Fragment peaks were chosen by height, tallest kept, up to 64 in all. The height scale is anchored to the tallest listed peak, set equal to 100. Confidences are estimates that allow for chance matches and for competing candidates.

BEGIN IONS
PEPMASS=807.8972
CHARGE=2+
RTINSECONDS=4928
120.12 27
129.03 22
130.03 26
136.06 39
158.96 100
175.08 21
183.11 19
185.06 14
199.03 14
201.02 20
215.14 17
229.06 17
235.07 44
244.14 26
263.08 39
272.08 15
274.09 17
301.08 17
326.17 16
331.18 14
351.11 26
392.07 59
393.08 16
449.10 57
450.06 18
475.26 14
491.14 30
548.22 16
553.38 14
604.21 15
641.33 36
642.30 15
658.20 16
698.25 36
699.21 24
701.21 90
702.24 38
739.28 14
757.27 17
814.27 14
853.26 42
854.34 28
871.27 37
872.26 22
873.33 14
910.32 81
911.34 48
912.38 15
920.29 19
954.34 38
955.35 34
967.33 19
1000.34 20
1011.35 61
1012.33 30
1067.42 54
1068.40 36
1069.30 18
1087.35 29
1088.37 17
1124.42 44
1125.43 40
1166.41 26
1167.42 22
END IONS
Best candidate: DFE[Carbamidomethyl]VITPDGFYVR - 0.45; DFEVITPD[Carbamidomethyl]GFYVR - 0.20; other - 0.35
The fragments leave the site open.
Peaks accounted for for the leading candidate:
| m/z | ion |
|---|---|
| 449.10 | b3 |
| 1067.42 | y9 |
| 235.07 | a2 |
| 853.26 | y7 |
| 136.06 | immonium Y |
| 263.08 | b2 |
| 954.34 | y8 |
| 1068.40 | y9 M+1 |
| 641.33 | y5 |
| 854.34 | y7 M+1 |
| 120.12 | immonium F |
| 1166.41 | y10 |
| 1167.42 | y10 M+1 |
| 175.08 | y1 |
| 450.06 | b3 M+1 |
| 274.09 | y2 |
| 548.22 | b4 |
| 642.30 | y5 M+1 |
| 739.28 | y6-NH3 |

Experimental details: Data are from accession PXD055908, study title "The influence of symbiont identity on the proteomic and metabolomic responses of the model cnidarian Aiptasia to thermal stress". The sample material stems from Exaiptasia diaphana. Conditions of this sample: material: host tissue fraction (symbionts removed). Cleavage enzyme: trypsin. Fragment spectra were generated by HCD and measured on Orbitrap Fusion Lumos. Fragments were measured at unit resolution, so match them within 0.5 m/z.